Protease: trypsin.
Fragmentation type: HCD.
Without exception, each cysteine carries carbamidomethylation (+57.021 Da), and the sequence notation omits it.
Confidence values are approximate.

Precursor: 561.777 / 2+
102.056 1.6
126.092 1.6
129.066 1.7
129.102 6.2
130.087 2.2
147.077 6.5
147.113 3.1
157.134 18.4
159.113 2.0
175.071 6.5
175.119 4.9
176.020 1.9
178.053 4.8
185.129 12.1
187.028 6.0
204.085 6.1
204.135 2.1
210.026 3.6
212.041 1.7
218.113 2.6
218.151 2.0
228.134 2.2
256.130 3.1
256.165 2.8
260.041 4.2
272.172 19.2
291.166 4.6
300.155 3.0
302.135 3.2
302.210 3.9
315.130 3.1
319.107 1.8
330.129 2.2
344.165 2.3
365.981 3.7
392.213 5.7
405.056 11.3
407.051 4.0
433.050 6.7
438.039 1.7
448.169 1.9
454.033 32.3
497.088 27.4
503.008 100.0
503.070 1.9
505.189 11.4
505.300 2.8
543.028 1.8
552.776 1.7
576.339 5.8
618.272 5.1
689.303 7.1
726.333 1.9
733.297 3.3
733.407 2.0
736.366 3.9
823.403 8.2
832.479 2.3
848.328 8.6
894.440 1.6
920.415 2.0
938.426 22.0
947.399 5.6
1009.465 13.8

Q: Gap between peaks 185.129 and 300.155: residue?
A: The residue mass of aspartate (D) is 115.027, which matches the gap of 115.026.

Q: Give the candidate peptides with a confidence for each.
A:
#1 IADSCALTSGK - 0.99

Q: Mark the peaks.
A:
  147.113 y1
  204.135 y2
  291.166 y3
  392.213 y4
  505.300 y5
  576.339 y6
  736.366 y7
  823.403 y8
  938.426 y9
  1009.465 y10
  185.129 b2
  300.155 b3
  129.102 y1-H2O
  130.087 y1-NH3
  920.415 y9-H2O
  157.134 a2
  552.776 p-H2O++
  319.107 int(SCA)

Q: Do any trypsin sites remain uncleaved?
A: It has none.

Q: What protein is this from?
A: Forkhead box protein J2 (FOXJ2, Q9P0K8), residues 495 to 505.